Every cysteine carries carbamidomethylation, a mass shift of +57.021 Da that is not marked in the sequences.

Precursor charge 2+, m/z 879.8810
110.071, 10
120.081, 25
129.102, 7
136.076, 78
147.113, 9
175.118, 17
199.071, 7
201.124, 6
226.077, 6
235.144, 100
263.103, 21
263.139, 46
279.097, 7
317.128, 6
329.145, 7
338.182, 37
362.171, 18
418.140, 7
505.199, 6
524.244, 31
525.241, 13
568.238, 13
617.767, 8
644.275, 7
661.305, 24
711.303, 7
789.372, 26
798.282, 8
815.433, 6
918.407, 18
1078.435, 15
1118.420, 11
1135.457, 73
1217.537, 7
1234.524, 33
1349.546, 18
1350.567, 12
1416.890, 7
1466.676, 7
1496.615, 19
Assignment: YVFDVGCEQHGEYR
ID confidence: near certain
Modifications: only the fixed ones; Formula: C77H107N21O25S; Calculated monoisotopic mass: 1757.7468 Da; Precursor error: +0.4 ppm; Explained intensity: 86%; Bond coverage: 11 of 13; Observed mass: 1757.747 Da; Order not shown by the fragments: Y1-V2, G11-E12
Peak labels:
110.071, 10 immonium H
120.081, 25 immonium F
129.102, 7 ?
136.076, 78 immonium Y
147.113, 9 ?
175.118, 17 y1
199.071, 7 ?
201.124, 6 ?
226.077, 6 ?
235.144, 100 a2
263.103, 21 int FD
263.139, 46 b2
279.097, 7 ?
317.128, 6 int VGC
329.145, 7 ?
338.182, 37 y2
362.171, 18 int VFD
418.140, 7 int CEQ
505.199, 6 ?
524.244, 31 y4
525.241, 13 b4
568.238, 13 y9^2
617.767, 8 y10^2
644.275, 7 y5-17
661.305, 24 y5
711.303, 7 ?
789.372, 26 y6
798.282, 8 ?
815.433, 6 ?
918.407, 18 y7
1078.435, 15 y8
1118.420, 11 y9-17
1135.457, 73 y9
1217.537, 7 ?
1234.524, 33 y10
1349.546, 18 y11
1350.567, 12 ?
1416.890, 7 ?
1466.676, 7 ?
1496.615, 19 y12

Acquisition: Sample details: run type: standard. The method of fragmentation was HCD. The peptides are synthetic standards.